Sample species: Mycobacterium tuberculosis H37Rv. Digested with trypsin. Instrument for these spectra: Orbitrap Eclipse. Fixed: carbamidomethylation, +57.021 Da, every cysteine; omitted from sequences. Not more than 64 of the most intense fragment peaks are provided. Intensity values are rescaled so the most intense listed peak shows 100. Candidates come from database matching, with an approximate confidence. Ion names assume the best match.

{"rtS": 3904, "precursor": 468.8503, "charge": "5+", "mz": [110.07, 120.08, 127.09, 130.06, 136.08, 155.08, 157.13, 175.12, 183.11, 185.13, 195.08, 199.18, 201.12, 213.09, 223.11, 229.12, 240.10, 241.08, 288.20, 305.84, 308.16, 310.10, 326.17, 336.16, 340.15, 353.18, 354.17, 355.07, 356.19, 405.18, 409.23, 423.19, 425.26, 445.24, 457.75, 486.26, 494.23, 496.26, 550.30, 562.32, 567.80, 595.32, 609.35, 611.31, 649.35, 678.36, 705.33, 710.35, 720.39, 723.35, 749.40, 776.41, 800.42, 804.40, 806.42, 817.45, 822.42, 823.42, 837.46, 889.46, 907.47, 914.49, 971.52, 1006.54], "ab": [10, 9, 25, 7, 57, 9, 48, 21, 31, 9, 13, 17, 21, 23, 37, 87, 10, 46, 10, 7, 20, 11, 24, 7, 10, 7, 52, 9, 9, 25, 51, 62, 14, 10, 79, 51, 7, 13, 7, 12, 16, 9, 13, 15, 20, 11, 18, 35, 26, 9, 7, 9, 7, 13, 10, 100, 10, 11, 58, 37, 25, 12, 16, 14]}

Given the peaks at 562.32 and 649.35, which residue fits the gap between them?
The difference is 87.03, which corresponds to serine (S), residue mass 87.03.

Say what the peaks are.
y7 817.45 | internal LD 229.12 | y8^2 457.75 | immonium Y 136.08 | y9^2 486.26 | y7^2 409.23 | a2 157.13 | b9-H2O 889.46 | internal TV-H2O 183.11 | y6 720.39 | internal SYGP 405.18 | internal GP-CO 127.09 | b9 907.47 | internal TV 201.12 | y1 175.12 | y5 649.35 | y10^2 567.80 | y9 971.52 | y11^2 611.31 | y3 425.26 | b10 1006.54 | y4 562.32 | y8 914.49 | b6 678.36 | y16-NH3^2 823.42 | immonium H 110.07 | b9-H2O^2 445.24 | y2 288.20 | b8 806.42 | b12-NH3^2 595.32 | b2 185.13 | internal GP 155.08 | b7 749.40 | internal LDHQ 494.23 | y7-NH3 800.42 | b5 550.30

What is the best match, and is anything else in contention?
AILDHQAGTVISYGPPASHHLR
Probability: 99%

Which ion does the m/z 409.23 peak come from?
m/z 409.23, ion y7^2, the last 7 residues (PASHHLR), charge 2+.

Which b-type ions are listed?
b2, b5, b6, b7, b8, b9 and b10.